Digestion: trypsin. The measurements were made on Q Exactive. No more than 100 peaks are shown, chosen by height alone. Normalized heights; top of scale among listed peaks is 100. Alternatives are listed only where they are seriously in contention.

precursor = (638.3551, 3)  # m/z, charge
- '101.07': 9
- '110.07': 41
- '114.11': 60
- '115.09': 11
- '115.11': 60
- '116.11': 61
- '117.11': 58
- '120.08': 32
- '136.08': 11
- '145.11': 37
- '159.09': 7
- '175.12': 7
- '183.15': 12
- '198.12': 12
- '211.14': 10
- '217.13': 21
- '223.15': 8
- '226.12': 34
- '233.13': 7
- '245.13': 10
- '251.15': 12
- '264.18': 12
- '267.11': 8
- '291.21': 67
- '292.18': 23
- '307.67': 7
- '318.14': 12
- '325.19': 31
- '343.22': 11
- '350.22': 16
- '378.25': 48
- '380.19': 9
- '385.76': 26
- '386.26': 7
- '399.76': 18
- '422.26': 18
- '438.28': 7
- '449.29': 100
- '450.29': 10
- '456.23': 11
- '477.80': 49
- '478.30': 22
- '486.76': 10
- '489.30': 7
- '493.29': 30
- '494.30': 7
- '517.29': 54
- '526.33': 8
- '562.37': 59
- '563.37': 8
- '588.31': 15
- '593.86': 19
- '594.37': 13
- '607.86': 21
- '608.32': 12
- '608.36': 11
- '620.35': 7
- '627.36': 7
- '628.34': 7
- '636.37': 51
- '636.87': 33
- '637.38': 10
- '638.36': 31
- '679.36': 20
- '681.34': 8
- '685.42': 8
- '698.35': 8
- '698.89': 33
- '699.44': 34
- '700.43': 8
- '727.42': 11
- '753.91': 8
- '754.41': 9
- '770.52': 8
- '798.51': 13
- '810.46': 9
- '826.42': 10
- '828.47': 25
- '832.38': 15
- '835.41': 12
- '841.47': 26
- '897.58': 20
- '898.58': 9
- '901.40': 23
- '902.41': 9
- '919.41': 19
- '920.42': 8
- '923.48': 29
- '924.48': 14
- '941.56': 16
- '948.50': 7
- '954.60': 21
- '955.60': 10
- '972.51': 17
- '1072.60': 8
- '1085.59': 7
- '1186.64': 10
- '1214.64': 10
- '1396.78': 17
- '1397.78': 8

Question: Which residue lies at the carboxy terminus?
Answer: K, that is, lysine.

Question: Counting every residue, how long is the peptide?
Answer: A total of 14 residues.

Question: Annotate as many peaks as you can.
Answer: Imm-Q 101.07 | Imm-H 110.07 | reporter 114.11 | reporter 115.11 | reporter 116.11 | reporter 117.11 | Imm-F 120.08 | cleaved tag 145.11 | int. PL-CO 183.15 | int. PQ-CO 198.12 | int. PL 211.14 | int. HL-CO 223.15 | int. PQ 226.12 | int. HL 251.15 | a1 264.18 | int. EH 267.11 | y1 291.21 | b1 292.18 | int. PLN 325.19 | y5²⁺ 350.22 | y2 378.25 | int. LEH 380.19 | y3 449.29 | y3 13C 450.29 | int. PLNM 456.23 | a3 489.30 | b3 517.29 | y4 562.37 | y4 13C 563.37 | p³⁺ 638.36 | int. PQPLNM 681.34 | int. PLNMLE 698.35 | y11²⁺ 698.89 | a5 699.44 | b5 727.42 | y12-H2O²⁺ 753.91 | y12-NH3²⁺ 754.41 | y6-H2O 810.46 | y6 828.47 | b6 841.47 | y7 941.56 | b7 972.51 | y8 1072.60 | b8 1085.59 | y9 1186.64 | b9 1214.64 | y11 1396.78 | y11 13C 1397.78

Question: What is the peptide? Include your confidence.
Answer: [+144.1021]-FPQPLNMLEHLASK[+144.1021]
Confidence: high

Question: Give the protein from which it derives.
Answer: Neutral alpha-glucosidase AB (Ganab, Q8BHN3), residues 446 to 459.